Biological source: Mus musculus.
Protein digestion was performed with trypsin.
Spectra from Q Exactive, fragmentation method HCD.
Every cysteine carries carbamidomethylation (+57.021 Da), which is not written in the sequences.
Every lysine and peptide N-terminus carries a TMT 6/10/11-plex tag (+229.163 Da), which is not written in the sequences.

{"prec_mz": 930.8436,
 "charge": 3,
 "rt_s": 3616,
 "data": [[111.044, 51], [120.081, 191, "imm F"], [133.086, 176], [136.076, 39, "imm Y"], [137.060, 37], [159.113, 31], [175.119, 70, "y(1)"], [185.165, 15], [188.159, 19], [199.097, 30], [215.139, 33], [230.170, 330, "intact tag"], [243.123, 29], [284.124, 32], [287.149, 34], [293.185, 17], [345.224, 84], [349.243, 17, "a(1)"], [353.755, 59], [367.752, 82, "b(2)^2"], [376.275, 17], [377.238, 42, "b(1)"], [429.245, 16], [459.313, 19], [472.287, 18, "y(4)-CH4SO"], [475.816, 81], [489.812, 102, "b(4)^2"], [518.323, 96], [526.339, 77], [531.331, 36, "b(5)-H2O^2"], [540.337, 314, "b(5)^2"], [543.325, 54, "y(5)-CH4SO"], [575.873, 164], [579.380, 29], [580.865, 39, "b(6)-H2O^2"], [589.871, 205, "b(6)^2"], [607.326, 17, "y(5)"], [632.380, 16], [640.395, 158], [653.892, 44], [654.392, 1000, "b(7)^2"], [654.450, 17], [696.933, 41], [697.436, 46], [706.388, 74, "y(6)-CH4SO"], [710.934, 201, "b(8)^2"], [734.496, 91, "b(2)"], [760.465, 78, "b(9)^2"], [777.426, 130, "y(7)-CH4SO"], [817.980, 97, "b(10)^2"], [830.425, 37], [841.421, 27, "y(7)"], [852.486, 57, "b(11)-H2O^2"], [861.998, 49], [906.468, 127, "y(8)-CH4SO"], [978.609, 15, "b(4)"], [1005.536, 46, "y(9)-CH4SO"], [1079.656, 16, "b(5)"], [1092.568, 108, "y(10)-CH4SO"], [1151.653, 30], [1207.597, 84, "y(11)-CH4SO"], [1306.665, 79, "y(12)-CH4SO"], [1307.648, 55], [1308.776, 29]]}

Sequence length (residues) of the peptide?
It has 20 residues.

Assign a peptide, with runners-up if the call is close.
{"FKPFTVEIVDSVEAYATM[Oxidation]LR": "confident, 99%"}

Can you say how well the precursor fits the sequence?
Using the theoretical m/z of 930.8433, one obtains an error of +0.4 ppm.

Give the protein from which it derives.
Phosphoglucomutase-1 (Pgm1, Q9D0F9), residues 181 to 200.